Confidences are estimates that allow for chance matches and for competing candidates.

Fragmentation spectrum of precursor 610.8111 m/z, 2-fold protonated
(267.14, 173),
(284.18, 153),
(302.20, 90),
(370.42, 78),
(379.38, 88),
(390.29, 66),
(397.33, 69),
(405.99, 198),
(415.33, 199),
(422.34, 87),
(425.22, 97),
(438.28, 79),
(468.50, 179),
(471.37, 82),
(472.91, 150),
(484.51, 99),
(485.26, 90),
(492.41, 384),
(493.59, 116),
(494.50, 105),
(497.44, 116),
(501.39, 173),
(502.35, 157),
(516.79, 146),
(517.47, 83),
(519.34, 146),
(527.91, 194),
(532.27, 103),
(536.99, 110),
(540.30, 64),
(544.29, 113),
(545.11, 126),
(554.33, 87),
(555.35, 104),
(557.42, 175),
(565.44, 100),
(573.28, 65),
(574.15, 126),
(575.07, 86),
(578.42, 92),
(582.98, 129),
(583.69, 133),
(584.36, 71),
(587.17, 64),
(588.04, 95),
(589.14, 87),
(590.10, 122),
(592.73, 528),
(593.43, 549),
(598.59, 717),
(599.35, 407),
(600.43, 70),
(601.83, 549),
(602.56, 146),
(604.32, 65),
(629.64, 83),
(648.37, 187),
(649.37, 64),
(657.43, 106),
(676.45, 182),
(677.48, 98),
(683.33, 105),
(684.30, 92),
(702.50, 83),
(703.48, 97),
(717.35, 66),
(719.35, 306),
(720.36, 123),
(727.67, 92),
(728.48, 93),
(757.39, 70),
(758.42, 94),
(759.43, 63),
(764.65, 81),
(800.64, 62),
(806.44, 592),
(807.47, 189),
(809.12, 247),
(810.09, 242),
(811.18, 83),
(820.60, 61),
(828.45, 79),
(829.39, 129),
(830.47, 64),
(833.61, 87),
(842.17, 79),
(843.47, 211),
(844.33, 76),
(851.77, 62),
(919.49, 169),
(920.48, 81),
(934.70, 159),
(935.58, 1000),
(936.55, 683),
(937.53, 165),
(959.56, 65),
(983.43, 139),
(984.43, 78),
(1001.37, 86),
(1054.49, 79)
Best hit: STLLSAEEQSR - confident
Modified residues: none; Chemical formula: C49H85N15O21; Monoisotopic mass: 1219.6044 Da; Mass error: +2.6 ppm; Precursor neutral mass: 1219.608 Da; Order not fixed by the main ion series: S1-T2, S10-R11
Marked peaks:
- 284.18: b3-H2O
- 302.20: b3
- 390.29: y3
- 397.33: b4-H2O
- 415.33: b4
- 516.79: y9++
- 519.34: y4
- 555.35: b6-H2O
- 573.28: b6
- 601.83: precursor-H2O++
- 648.37: y5
- 649.37: y5 M+1
- 702.50: b7
- 719.35: y6
- 720.36: y6 M+1
- 806.44: y7
- 807.47: y7 M+1
- 919.49: y8
- 920.48: y8 M+1
- 959.56: b9

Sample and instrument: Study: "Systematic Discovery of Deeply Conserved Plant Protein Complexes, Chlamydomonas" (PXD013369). Taxon: Chlamydomonas reinhardtii. Conditions of this sample: run type: fraction series; strain: UTEX 2337 (cell wall-less); material: whole cells; extract: nuclear extract (CelLytic PN kit); method: size exclusion fractionation (BioSep-SEC-s4000), Orbitrap Fusion; fraction: 27. Digested with trypsin. The fragment scans are low resolution (about ±0.5 m/z).